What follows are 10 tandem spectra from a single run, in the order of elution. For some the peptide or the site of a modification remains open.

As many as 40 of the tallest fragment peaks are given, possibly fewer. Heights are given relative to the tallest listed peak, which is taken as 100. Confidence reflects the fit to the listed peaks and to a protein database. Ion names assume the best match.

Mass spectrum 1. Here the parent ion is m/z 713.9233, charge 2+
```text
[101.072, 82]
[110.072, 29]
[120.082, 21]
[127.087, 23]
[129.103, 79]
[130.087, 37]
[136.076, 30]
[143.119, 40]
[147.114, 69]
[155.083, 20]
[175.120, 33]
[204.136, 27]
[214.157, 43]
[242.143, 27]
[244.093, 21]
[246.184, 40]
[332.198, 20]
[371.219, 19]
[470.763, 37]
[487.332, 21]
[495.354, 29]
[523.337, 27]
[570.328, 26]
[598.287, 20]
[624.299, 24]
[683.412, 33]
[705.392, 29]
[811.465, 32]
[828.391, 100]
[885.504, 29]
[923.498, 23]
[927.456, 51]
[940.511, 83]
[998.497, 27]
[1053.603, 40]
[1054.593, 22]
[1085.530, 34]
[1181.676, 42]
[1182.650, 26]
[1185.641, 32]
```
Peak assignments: 147.114 is y1+; 246.184 is y2+; 487.332 is y4+; 1185.641 is y10+; 570.328 is b5+; 683.412 is b6+; 811.465 is b7+; 940.511 is b8+; 470.763 is b8++; 1053.603 is b9+; 1181.676 is b10+; 129.103 is y1-H2O+; 130.087 is y1-NH3+; 923.498 is b8-NH3+; 705.392 is precursor-NH3++; 101.072 is imm Q
Possible sequences:
* K[Methyl]VEAQLQELQVK	0.90

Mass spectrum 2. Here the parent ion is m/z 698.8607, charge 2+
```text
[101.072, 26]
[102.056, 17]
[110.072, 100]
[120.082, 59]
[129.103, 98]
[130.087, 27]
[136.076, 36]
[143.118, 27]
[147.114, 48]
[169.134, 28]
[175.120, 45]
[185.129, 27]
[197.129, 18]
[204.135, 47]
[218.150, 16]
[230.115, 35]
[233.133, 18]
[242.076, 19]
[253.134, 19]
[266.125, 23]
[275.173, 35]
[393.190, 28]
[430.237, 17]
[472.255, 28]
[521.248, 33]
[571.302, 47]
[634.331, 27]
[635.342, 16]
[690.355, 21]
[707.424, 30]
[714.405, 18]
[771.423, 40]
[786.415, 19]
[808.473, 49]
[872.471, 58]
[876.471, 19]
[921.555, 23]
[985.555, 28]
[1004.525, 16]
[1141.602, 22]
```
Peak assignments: 147.114 is y1+; 204.135 is y2+; 275.173 is y3+; 876.471 is y8+; 1004.525 is y9+; 393.190 is b4+; 521.248 is b5+; 634.331 is b6+; 129.103 is y1-H2O+; 130.087 is y1-NH3+; 101.072 is imm Q; 110.072 is imm H
Possible sequences:
* [Formyl]-GAVHQLC[Carbamidomethyl]QSLAGK	0.60
* none of these	0.40

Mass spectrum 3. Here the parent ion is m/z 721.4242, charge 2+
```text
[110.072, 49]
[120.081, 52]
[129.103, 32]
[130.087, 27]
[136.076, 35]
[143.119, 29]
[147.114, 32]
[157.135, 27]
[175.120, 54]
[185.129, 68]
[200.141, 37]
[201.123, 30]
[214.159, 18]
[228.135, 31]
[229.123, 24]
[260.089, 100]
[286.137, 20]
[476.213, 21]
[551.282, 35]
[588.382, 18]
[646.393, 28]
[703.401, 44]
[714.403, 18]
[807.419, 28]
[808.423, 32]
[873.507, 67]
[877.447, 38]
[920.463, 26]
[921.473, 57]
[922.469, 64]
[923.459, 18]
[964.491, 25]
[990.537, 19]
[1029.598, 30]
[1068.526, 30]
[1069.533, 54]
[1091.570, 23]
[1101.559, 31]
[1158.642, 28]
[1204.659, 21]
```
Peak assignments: 147.114 is y1+; 703.401 is y6+; 873.507 is y8+; 1029.598 is y9+; 1158.642 is y10+; 185.129 is b2+; 129.103 is y1-H2O+; 130.087 is y1-NH3+; 157.135 is a2+
Possible sequences:
* LAVEK[Formyl]GIDLTQVK	0.90

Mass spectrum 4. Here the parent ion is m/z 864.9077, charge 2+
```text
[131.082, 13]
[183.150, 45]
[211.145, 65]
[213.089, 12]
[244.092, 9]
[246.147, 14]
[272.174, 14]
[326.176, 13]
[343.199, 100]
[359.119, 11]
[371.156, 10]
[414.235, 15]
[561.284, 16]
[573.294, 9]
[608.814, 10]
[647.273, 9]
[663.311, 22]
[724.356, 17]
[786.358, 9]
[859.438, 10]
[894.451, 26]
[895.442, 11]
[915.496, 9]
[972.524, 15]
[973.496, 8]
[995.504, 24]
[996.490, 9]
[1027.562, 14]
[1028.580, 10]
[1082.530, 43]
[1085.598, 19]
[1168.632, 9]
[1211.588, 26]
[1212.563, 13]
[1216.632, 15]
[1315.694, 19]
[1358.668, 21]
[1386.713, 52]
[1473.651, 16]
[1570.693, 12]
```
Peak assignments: 272.174 is y2+; 561.284 is y5+; 724.356 is y6+; 894.451 is y8+; 995.504 is y9+; 1082.530 is y10+; 1211.588 is y11+; 1473.651 is y13+; 1570.693 is y14+; 371.156 is b3+; 647.273 is b5+; 131.082 is a1+
Possible sequences:
* [Carbamidomethyl]-TPDFESTGLYSAMPR	0.85
* none of these	0.15

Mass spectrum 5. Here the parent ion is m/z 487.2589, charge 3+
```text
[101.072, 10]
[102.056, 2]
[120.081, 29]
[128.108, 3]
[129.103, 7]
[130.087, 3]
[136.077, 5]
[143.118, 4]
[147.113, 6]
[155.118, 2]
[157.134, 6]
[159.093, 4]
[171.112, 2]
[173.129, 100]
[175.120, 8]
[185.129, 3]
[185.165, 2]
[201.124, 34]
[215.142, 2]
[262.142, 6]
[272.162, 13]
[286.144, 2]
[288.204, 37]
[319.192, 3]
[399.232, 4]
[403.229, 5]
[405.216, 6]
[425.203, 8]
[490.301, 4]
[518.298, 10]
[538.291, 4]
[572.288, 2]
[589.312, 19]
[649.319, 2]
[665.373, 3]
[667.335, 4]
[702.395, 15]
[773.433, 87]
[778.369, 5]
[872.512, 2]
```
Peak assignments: 147.113 is y1+; 262.142 is y2+; 425.203 is y3+; 538.291 is y4+; 667.335 is y5+; 405.216 is b3+; 518.298 is b4+; 665.373 is b5+; 129.103 is y1-H2O+; 130.087 is y1-NH3+; 649.319 is y5-H2O+; 778.369 is y6-NH3+; 101.072 is imm Q; 102.056 is imm E; 120.081 is imm F; 136.077 is imm Y
Possible sequences:
* FK[Methyl]DIFQEIYDK	0.55
* FKD[Methyl]IFQEIYDK	0.15
* none of these	0.30
The fragments leave the site open.

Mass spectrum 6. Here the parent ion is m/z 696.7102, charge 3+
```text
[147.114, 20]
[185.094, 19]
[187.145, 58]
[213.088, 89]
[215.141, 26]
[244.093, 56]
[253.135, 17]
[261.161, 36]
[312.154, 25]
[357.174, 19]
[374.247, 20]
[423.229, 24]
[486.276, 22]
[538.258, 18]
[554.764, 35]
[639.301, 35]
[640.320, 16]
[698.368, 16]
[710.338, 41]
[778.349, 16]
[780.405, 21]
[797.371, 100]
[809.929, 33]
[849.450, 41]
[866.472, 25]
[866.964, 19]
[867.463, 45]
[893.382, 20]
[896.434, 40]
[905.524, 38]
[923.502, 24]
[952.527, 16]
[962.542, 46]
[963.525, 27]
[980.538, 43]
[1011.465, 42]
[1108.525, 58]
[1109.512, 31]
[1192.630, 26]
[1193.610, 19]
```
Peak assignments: 147.114 is y1+; 486.276 is y4+; 809.929 is y13++; 866.472 is y14++; 244.093 is b2+; 357.174 is b3+
Possible sequences:
* DQLIYNLLK[Methyl]EEQTPQNK	0.20
* DQLIYNLLKE[Methyl]EQTPQNK	0.10
* DQLIYNLLKEE[Methyl]QTPQNK	0.10
* none of these	0.60
The fragments leave the site open.

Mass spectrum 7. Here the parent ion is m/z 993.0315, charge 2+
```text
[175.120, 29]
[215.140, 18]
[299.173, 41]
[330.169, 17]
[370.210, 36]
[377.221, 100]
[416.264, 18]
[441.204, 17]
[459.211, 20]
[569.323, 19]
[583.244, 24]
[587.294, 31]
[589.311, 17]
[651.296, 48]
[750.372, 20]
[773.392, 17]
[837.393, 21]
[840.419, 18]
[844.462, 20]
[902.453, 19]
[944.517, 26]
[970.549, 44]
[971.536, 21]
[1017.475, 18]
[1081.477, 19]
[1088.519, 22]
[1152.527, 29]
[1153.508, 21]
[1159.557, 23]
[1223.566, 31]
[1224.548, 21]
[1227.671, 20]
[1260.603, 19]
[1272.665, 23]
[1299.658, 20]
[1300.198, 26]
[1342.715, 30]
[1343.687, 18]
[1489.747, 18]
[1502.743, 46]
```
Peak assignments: none
Possible sequences: no peptide assigned

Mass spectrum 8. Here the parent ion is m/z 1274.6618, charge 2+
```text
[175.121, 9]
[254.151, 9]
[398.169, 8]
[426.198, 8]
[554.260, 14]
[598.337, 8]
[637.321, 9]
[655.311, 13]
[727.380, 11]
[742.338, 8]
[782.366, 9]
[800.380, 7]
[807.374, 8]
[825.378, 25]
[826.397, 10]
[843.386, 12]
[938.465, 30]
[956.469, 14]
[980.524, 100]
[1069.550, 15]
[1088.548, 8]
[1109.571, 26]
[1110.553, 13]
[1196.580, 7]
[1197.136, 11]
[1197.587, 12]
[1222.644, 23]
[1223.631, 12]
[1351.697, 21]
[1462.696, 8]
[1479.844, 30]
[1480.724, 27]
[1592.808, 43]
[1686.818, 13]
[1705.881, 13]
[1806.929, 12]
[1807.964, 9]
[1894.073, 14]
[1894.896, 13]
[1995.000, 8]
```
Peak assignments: 175.121 is y1+; 598.337 is y4+; 727.380 is y5+; 980.524 is y8+; 1109.571 is y9+; 1222.644 is y10+; 1351.697 is y11+; 1592.808 is y13+; 1806.929 is y15+; 254.151 is b2+; 426.198 is b4+; 554.260 is b5+; 655.311 is b6+; 742.338 is b7+; 843.386 is b8+; 956.469 is b9+; 1069.550 is b10+; 1197.587 is b11+; 1462.696 is y12-NH3+; 1110.553 is y19-H2O++; 825.378 is b8-H2O+; 938.465 is b9-H2O+; 398.169 is internal PGDQ
Possible sequences:
* [Carbamidomethyl]-VPGDQTSTIIQELEPGVEYFIR	0.75
* none of these	0.25

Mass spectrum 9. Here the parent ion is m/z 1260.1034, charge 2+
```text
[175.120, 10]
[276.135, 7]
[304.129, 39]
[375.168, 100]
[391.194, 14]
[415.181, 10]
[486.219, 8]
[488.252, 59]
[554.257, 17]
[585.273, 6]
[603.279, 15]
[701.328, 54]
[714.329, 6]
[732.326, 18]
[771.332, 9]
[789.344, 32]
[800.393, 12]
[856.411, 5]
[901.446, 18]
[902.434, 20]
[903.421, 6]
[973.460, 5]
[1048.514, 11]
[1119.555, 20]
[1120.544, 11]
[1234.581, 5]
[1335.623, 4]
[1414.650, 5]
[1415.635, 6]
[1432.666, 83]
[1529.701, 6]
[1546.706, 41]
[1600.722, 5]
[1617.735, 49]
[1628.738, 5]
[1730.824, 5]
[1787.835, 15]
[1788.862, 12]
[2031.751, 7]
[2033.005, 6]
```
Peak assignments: 175.120 is y1+; 391.194 is y3+; 554.257 is y4+; 701.328 is y5+; 800.393 is y6+; 901.446 is y7+; 1048.514 is y8+; 1119.555 is y9+; 1234.581 is y10+; 1335.623 is y11+; 1432.666 is y12+; 1546.706 is y13+; 1617.735 is y14+; 1730.824 is y15+; 1787.835 is y16+; 304.129 is b3+; 375.168 is b4+; 488.252 is b5+; 603.279 is b6+; 732.326 is b7+; 789.344 is b8+; 902.434 is b9+; 973.460 is b10+; 1414.650 is y12-H2O+; 1415.635 is y12-NH3+; 1529.701 is y13-NH3+; 585.273 is b6-H2O+; 771.332 is b8-H2O+; 1600.722 is b16-H2O+; 276.135 is a3+; 415.181 is internal LDEG
Possible sequences:
* [Formyl]-AGFALDEGIANPTDAFTVFYSER	0.90

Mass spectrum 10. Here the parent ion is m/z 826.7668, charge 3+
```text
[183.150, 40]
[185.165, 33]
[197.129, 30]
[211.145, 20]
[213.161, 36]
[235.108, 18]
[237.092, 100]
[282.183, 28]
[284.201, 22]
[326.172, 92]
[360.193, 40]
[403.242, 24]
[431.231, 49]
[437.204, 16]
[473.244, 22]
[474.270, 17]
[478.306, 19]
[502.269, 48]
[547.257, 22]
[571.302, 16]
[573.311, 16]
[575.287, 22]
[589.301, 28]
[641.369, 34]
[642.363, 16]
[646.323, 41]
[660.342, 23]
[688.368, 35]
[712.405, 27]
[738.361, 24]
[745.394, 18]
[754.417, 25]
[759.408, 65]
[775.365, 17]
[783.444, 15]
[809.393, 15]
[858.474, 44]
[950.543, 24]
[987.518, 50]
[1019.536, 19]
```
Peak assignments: 237.092 is y2+; 738.361 is y7+; 809.393 is y8+; 1019.536 is y10+; 213.161 is b2+; 284.201 is b3+; 688.368 is b7+; 759.408 is b8+; 858.474 is b9+; 987.518 is b10+; 185.165 is a2+; 282.183 is internal PIA; 326.172 is internal VEP; 360.193 is internal PVY; 431.231 is internal APVY; 473.244 is internal PIDF; 478.306 is internal PIAPV; 502.269 is internal PVYAA; 589.301 is internal PVYAAS; 641.369 is internal PIAPVY
Possible sequences:
* IVAFADAAVEPIDFPIAPVYAASM	0.90

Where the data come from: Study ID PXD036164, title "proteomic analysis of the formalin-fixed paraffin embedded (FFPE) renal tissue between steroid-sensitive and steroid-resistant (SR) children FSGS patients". Sample origin: Homo sapiens. Experimental condition: material: kidney biopsy, formalin-fixed paraffin-embedded; clinical group: focal segmental glomerulosclerosis (children). Protease: trypsin. Instrument and fragmentation method: Q Exactive HF, HCD.